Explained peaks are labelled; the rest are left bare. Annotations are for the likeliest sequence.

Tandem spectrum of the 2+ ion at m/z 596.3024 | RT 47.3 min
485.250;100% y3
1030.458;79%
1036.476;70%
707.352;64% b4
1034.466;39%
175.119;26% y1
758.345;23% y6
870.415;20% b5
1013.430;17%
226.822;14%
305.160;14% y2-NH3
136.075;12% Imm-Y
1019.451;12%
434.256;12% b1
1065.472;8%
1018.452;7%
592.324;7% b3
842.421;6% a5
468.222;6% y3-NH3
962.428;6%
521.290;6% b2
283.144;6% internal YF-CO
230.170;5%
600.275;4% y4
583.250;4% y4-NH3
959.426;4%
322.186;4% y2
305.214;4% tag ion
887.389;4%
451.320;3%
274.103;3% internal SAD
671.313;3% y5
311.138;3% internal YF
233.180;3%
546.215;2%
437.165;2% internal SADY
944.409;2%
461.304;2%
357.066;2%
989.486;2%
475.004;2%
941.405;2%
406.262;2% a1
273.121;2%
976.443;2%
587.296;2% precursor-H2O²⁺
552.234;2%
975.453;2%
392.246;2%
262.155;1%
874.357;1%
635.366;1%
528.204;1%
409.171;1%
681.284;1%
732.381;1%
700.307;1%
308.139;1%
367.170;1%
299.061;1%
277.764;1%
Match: (+304.21)-ESADYFR (0.99)
PTMs: a TMTpro tag on the N-terminus
Molecular formula: C47[13C]7H79N11[15N]2O17
Calculated mass: 1190.5892 Da
Mass error: +0.8 ppm
Share of listed intensity explained: 52%
Bonds covered: 6 of 6
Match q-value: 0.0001
Neutral mass: 1190.590 Da

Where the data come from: Proteolysis was carried out with trypsin. Spectra were acquired on Orbitrap Fusion Lumos.